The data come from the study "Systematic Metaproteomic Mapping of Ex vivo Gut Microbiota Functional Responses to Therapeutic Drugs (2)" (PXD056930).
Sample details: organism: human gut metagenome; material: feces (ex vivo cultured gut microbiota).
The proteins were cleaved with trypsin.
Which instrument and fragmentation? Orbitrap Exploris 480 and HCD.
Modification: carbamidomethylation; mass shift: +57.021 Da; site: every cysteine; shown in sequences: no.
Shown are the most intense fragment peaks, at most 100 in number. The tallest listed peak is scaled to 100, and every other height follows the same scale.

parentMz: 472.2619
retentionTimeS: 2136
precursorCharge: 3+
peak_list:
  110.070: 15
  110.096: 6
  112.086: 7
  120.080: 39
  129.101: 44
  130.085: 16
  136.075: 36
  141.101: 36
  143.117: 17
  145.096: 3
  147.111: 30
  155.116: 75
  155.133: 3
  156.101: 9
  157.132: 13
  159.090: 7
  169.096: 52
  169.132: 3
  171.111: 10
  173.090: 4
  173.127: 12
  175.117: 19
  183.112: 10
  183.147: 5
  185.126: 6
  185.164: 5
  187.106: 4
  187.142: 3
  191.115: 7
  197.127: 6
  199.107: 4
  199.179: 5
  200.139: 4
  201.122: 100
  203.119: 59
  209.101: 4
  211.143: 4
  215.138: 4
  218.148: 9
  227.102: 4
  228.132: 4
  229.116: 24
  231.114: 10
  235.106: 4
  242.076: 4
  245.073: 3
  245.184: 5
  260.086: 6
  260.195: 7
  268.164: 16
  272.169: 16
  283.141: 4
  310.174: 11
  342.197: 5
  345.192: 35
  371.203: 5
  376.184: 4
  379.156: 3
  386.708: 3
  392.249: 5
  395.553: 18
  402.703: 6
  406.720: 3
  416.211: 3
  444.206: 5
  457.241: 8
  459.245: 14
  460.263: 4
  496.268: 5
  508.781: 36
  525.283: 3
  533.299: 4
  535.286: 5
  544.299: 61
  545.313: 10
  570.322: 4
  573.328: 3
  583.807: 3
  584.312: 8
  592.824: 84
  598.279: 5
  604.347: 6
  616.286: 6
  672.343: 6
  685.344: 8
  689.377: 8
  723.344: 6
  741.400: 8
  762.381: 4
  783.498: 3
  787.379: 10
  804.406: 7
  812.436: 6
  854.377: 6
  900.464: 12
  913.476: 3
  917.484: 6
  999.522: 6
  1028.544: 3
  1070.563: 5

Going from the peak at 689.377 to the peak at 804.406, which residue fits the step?
The distance between the peaks is 115.029, which fits the residue mass of aspartate (D), 115.027.

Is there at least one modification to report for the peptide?
No, none to report.

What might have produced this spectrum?
1) VMPAVLDFNRPR (prob. 0.90)

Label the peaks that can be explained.
112.086: immonium R-NH3, 120.080: immonium F, 175.117: y1, 203.119: a2, 231.114: b2, 268.164: internal-PAV, 272.169: y2, 345.192: y5²⁺, 376.184: internal-LDF, 395.553: y10³⁺, 402.703: y6²⁺, 459.245: y7²⁺, 496.268: internal-PAVLD, 508.781: y8²⁺, 525.283: y4-NH3, 544.299: y9²⁺, 584.312: y10-NH3²⁺, 592.824: y10²⁺, 689.377: y5, 787.379: y6-NH3, 804.406: y6, 900.464: y7-NH3, 917.484: y7, 999.522: y8-NH3, 1070.563: y9-NH3